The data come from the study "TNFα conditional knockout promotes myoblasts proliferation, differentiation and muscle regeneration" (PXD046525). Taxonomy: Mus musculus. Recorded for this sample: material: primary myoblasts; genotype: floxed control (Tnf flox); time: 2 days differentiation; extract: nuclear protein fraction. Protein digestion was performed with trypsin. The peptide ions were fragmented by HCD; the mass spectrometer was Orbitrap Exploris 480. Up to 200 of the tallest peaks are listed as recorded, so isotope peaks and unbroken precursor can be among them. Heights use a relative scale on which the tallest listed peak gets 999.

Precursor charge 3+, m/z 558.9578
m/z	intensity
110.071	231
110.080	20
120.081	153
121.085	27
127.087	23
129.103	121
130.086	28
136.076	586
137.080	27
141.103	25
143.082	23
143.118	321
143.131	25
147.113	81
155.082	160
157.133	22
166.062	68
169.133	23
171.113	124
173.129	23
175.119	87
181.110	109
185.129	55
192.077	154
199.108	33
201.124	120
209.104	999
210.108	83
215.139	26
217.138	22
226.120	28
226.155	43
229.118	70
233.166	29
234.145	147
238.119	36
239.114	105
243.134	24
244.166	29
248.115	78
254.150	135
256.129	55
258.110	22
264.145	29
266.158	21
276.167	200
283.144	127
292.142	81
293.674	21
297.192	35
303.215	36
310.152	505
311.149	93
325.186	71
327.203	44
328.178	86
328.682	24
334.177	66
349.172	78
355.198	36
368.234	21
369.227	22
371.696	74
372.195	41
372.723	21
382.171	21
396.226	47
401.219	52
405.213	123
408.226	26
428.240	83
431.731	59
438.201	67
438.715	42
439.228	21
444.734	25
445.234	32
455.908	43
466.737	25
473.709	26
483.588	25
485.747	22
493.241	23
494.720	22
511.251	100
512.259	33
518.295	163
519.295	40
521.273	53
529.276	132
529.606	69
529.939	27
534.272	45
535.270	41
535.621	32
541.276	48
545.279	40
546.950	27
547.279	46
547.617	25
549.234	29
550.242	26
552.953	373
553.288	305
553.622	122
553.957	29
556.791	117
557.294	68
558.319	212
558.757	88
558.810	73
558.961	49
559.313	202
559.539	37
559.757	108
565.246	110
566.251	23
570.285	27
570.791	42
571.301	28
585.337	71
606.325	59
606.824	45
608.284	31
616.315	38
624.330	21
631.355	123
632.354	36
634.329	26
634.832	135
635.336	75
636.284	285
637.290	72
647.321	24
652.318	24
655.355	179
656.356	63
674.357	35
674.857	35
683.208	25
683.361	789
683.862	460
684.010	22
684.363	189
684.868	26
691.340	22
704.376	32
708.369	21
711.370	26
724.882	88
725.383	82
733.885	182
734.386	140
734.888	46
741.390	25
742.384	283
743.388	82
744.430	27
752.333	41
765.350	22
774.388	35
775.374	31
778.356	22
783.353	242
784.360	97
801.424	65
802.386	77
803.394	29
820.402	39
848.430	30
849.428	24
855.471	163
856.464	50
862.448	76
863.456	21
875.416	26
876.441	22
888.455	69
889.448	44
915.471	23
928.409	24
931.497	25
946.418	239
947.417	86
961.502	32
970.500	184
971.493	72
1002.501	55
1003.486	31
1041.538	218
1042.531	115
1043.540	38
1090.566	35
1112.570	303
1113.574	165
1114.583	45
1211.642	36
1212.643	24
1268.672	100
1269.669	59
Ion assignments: y1 (175.119) | y2 (276.167) | y3 (405.213) | y4 (518.295) | y5 (655.355) | y5(2+) (328.178) | y6 (742.384) | y6(2+) (371.696) | y7 (855.471) | y7(2+) (428.240) | y8 (970.500) | y9 (1041.538) | y9(2+) (521.273) | y10 (1112.570) | y10(2+) (556.791) | y11 (1211.642) | y11(2+) (606.325) | y12 (1268.672) | y12(2+) (634.832) | y13(2+) (683.361) | y13(3+) (455.908) | y14(2+) (733.885) | b2 (209.104) | b3 (310.152) | b7 (634.329) | b9 (820.402) | y13-H2O(2+) (674.357) | y14-H2O(2+) (724.882) | b3-H2O (292.142) | b9-H2O (802.386) | b10-H2O (915.471) | b11-H2O (1002.501) | b12-H2O(2+) (570.285) | a2 (181.110) | prec-H2O(3+) (552.953) | prec(3+) (558.961) | internal PG-CO (127.087) | internal AA (143.082) | internal VA-CO (143.118) | internal PG (155.082) | internal VA (171.113) | internal LS-CO (173.129) | internal TP (199.108) | internal LS (201.124) | internal IE-CO (215.139) | internal DL (229.118) | internal TPG-H2O (238.119) | internal HT (239.114) | internal IE (243.134) | internal PGV (254.150) | internal TPG (256.129) | internal AAD (258.110) | internal PGVA (325.186) | internal TPGV (355.198) | internal PGVAA (396.226) | internal PGVAAD (511.251) | immonium H (110.071) | b2 13C (210.108) | y5(2+) 13C (328.682) | y6(2+) 13C (372.195) | internal PGVAAD 13C (512.259) | y4 13C (519.295) | prec-H2O(3+) 13C (553.288) | prec-H2O(3+) 13C2 (553.622) | prec-H2O(3+) 13C3 (553.957) | y10(2+) 13C (557.294) | y11(2+) 13C (606.824) | y12(2+) 13C (635.336) | y5 13C (656.356) | y13-H2O(2+) 13C (674.857) | y13(2+) 13C (683.862) | y13(2+) 13C2 (684.363) | y13(2+) 13C3 (684.868) | y14-H2O(2+) 13C (725.383) | y14(2+) 13C (734.386) | y14(2+) 13C2 (734.888) | y6 13C (743.388) | b9-H2O 13C (803.394) | y10 13C (1113.574) | y10 13C2 (1114.583) | y11 13C (1212.643) | y12 13C (1269.669)
First choice: AHTPGVAADLSHIETR, 0.99
Elemental formula: C71H115N23O24 | Theoretical neutral mass: 1673.8485 Da | Error: +1.8 ppm | Share of listed intensity explained: 60% | Protein's organism: Mus musculus | Peptide ends: one end was not made by the enzyme